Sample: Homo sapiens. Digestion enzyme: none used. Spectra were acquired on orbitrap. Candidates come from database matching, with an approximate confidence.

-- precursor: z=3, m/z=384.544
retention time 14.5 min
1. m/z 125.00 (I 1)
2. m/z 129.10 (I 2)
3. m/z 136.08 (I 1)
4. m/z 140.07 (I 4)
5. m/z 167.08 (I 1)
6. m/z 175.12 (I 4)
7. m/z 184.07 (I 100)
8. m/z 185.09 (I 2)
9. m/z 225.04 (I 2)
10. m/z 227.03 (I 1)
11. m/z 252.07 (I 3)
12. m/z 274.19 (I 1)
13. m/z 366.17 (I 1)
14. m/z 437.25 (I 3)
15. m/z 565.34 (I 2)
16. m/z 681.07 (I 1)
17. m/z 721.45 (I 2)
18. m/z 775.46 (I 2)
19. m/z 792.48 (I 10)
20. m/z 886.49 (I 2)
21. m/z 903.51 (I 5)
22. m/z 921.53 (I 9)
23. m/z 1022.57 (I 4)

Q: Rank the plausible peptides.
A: ETEARKYVR - 0.99

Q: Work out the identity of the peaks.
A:
136.08,immonium Y
175.12,y1
274.19,y2
437.25,y3
565.34,y4
721.45,y5
775.46,y6-NH3
792.48,y6
903.51,y7-H2O
921.53,y7
1022.57,y8